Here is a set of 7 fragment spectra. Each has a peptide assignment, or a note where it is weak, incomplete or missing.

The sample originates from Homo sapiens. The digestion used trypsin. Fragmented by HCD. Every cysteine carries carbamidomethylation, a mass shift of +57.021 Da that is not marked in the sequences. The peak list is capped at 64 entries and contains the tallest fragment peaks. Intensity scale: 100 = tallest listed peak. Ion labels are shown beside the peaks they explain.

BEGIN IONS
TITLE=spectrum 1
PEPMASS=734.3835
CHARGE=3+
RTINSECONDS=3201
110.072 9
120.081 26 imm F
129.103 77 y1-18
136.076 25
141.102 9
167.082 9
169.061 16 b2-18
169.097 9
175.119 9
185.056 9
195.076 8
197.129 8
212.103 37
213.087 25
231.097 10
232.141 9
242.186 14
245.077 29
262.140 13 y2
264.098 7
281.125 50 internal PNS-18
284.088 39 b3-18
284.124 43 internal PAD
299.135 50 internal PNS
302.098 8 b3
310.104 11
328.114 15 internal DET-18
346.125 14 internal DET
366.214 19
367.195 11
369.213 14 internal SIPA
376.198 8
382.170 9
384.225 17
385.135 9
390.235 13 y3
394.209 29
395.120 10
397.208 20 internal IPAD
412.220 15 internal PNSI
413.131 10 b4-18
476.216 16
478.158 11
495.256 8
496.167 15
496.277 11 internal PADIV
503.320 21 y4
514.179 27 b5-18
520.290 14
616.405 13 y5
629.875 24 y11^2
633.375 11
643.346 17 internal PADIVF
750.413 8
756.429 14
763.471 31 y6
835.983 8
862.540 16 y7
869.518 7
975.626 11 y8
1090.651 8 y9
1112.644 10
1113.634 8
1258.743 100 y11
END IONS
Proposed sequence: EGDETPNSIPADIVFIIKDK (prob. 0.99)
Error: +1.1 ppm

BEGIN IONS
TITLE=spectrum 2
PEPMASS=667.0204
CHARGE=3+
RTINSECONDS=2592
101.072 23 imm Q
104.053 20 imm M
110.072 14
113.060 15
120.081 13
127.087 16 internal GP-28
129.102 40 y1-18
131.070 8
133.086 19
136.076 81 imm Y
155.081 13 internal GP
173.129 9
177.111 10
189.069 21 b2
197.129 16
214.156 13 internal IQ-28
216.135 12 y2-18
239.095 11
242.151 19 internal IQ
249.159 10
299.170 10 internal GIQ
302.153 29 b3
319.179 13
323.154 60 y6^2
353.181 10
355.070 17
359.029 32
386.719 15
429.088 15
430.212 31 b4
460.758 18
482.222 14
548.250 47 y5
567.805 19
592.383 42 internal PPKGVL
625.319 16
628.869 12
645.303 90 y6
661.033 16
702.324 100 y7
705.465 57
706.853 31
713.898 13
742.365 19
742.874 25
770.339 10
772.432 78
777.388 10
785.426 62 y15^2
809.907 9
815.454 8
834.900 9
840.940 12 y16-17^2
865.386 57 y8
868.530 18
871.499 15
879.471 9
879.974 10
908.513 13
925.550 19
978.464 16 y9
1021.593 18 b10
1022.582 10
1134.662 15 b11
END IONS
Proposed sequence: MGIQPPKGVLLYGPPGCSK (prob. 0.99)
Error: -1.9 ppm

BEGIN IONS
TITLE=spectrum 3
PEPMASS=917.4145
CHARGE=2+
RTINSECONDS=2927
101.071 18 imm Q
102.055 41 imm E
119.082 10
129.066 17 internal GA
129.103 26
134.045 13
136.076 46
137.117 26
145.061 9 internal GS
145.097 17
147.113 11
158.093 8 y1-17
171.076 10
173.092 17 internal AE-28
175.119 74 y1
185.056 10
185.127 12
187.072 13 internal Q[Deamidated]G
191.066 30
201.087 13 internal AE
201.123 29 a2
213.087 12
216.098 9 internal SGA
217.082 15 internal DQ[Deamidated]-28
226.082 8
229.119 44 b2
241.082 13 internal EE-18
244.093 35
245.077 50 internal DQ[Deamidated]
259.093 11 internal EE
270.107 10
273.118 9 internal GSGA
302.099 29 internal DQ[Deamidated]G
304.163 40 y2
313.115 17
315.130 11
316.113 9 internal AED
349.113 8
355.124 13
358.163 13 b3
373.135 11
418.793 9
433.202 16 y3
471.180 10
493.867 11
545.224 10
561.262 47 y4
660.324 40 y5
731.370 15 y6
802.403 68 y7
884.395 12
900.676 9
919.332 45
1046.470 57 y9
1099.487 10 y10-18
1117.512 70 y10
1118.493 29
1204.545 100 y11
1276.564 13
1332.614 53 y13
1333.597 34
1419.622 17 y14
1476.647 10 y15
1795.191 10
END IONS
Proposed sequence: LDQ[Deamidated]GSGASAEDAAVQEER (prob. 0.99)
Error: +6.5 ppm

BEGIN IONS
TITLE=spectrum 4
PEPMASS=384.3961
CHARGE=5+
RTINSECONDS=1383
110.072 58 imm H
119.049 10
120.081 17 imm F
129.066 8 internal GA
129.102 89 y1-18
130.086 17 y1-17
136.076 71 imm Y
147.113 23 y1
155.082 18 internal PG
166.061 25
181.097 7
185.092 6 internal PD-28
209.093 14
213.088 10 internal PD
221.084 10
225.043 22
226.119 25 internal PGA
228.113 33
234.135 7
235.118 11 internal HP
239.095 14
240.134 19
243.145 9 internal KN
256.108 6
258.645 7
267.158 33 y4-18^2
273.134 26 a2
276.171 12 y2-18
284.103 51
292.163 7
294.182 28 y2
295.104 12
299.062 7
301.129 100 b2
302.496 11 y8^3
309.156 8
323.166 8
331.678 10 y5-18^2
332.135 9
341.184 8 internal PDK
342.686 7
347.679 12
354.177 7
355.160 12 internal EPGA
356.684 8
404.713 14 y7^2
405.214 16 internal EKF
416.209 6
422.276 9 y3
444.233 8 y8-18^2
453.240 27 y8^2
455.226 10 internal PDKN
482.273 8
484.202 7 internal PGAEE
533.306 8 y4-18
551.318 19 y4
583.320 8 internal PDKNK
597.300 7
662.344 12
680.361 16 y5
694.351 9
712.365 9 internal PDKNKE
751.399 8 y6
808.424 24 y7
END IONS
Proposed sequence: YHPDKNKEPGAEEKFK at M+1 (prob. 0.90)

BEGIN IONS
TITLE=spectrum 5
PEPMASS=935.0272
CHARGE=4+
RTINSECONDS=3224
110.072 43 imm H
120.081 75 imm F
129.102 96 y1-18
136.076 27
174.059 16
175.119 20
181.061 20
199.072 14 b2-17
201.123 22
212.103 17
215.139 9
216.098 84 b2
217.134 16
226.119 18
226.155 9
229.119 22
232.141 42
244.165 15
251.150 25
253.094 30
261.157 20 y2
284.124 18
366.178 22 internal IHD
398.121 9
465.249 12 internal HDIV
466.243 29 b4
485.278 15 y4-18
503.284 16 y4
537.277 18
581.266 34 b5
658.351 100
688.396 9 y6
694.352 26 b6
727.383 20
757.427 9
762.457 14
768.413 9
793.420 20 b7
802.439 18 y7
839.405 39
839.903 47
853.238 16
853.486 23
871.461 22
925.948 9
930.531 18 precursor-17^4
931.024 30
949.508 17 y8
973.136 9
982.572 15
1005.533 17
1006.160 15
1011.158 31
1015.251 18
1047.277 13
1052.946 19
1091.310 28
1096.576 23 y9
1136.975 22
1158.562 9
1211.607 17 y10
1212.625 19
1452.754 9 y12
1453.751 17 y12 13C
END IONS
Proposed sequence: SQIHDIVLVGGSTRIPKIQKLLQDFFNGKELNK at M+1 (prob. 0.85)

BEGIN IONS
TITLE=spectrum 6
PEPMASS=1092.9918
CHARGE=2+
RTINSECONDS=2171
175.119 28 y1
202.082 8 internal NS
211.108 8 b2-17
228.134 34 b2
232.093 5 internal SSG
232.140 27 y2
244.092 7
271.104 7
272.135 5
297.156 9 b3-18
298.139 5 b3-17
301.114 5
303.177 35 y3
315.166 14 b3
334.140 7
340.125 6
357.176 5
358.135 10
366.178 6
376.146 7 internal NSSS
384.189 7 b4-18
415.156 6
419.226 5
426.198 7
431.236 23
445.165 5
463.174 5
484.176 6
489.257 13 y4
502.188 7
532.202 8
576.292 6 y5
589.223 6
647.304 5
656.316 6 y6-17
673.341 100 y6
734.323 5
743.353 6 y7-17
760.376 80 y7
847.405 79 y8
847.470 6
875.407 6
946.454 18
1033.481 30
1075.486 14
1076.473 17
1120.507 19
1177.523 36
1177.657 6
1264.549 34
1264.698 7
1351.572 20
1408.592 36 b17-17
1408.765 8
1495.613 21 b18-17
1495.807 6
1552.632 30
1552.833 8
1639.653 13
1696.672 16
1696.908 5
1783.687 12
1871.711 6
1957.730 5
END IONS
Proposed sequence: LNSSSGSGSGSSGSSVSSPSWAGR (prob. 0.90)
Error: +0.5 ppm

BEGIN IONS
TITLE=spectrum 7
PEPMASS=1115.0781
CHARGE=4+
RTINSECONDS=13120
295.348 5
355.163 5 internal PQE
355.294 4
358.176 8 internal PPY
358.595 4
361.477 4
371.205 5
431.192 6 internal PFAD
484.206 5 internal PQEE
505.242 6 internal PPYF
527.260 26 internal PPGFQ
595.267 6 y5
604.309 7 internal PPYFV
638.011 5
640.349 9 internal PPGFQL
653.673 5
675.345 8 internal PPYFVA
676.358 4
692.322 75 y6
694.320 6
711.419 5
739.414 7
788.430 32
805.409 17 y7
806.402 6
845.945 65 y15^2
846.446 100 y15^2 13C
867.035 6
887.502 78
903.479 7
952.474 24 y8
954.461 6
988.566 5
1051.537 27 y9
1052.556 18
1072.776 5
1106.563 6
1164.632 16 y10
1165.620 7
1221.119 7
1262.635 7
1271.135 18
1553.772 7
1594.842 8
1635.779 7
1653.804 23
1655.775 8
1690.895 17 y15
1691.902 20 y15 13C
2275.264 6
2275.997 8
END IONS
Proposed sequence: NIPPYFVALVPQEEELDDQKIQVTPPGFQLVFLPFADDK (prob. 0.60)